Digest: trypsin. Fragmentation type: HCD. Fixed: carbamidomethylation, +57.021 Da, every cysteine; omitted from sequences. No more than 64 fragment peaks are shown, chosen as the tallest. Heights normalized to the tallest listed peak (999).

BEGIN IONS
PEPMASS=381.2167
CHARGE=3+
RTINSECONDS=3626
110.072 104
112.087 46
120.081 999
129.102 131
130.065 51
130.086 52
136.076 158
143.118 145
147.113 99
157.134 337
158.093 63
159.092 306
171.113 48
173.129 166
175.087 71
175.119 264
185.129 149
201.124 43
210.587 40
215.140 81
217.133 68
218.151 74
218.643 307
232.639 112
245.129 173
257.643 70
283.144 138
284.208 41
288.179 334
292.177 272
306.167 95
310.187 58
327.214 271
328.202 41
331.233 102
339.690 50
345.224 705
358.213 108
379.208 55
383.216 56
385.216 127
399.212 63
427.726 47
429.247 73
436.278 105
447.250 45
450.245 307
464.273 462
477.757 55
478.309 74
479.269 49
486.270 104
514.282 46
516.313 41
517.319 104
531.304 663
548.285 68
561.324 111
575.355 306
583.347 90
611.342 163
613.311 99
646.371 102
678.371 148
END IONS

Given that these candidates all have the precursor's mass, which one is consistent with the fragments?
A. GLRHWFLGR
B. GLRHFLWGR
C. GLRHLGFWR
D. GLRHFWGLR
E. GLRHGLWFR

Choice D, GLRHFWGLR.

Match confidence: 0.99
Peak labels:
175.119  y1+
345.224  y3+
531.304  y4+
678.371  y5+
339.690  y5++
486.270  y7++
171.113  b2+
327.214  b3+
464.273  b4+
232.639  b4++
611.342  b5+
399.212  b6++
427.726  b7++
158.093  y1-NH3+
328.202  y3-NH3+
514.282  y4-NH3+
257.643  y4-NH3++
477.757  y7-NH3++
310.187  b3-NH3+
447.250  b4-NH3+
143.118  a2+
436.278  a4+
583.347  a5+
110.072  imm H
112.087  imm R-NH3
120.081  imm F
159.092  imm W